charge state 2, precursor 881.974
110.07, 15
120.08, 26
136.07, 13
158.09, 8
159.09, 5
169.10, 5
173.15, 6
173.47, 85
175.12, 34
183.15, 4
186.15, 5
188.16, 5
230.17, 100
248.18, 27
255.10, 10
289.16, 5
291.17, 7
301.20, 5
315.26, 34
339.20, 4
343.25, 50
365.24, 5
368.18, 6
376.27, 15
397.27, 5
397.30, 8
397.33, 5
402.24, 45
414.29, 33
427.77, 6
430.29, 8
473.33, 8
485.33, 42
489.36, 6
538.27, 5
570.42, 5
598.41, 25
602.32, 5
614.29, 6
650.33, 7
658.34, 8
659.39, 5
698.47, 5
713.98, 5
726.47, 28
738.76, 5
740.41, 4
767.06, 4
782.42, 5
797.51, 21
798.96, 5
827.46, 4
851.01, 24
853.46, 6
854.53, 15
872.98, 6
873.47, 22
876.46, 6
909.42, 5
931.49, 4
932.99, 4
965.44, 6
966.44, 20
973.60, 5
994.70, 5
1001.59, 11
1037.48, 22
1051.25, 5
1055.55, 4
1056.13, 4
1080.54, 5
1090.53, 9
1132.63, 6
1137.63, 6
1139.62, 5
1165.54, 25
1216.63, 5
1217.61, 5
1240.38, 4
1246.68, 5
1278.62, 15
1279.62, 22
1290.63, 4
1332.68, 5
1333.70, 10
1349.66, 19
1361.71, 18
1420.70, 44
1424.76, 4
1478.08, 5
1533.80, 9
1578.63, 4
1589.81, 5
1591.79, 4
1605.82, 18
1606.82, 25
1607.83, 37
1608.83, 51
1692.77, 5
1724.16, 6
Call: [+229.1629]-IAALQAGFMNDLNR (99%)
PTMs: a TMT 6/10/11-plex tag on the N-terminus | Molecular formula: C74[13C]4H128N21[15N]O22S | Calculated monoisotopic mass: 1761.9399 Da | Share of listed intensity explained: 53% | Protein match: Altered inheritance of mitochondria protein 21 (CTHT_0042770, G0SAM1) | Residues: 698-711 | Taxon: Chaetomium thermophilum | Neutral mass: 1761.933 Da | Order taken from the database: none
Labelled peaks:
- Imm-F, 120.08
- y1-NH3, 158.09
- y1, 175.12
- whole tag, 230.17
- y2, 289.16
- a1, 315.26
- b1, 343.25
- y3, 402.24
- b2, 414.29
- b3, 485.33
- a4, 570.42
- b4, 598.41
- y5-NH3, 614.29
- a5, 698.47
- b5, 726.47
- b6, 797.51
- b7, 854.53
- parent-H2O 2+, 872.98
- parent-NH3 2+, 873.47
- y7, 909.42
- y8, 966.44
- a8, 973.60
- b8, 1001.59
- y9, 1037.48
- b9, 1132.63
- y10, 1165.54
- b10, 1246.68
- y11, 1278.62
- y11 M+1, 1279.62
- y12, 1349.66
- b11, 1361.71
- y13, 1420.70

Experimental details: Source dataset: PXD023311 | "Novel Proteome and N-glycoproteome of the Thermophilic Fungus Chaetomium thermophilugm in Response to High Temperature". Biological source: Thermochaetoides thermophila. enzyme=trypsin. Instrument = Q Exactive Plus; fragmentation = HCD.